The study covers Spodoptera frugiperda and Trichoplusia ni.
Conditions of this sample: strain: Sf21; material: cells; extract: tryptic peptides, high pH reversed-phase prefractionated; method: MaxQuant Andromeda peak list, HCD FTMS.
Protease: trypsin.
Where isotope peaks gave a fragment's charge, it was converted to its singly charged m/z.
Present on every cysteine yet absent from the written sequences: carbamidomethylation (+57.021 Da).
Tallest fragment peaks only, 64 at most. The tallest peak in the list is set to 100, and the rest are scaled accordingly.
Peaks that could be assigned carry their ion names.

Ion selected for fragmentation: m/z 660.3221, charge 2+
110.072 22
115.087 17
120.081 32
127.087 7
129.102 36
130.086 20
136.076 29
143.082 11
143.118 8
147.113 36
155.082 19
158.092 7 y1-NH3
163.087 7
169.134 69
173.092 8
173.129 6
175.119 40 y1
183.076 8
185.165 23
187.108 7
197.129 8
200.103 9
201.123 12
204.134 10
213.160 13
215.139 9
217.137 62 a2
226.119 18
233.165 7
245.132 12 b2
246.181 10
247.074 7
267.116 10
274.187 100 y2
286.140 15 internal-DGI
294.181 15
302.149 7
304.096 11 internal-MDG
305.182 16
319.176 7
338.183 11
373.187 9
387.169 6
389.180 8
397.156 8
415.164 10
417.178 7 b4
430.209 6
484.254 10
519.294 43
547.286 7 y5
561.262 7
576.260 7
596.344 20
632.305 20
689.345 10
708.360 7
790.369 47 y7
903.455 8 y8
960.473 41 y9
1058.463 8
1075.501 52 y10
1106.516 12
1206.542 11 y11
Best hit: IMDGIENTGDVR (90%)
Mods: none
Chemical formula: C53H90N16O21S
Error: +8.3 ppm
Intensity explained: 37%
Bonds covered: 8 of 11
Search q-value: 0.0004
Neutral mass: 1318.630 Da
Specificity: one end was not made by the enzyme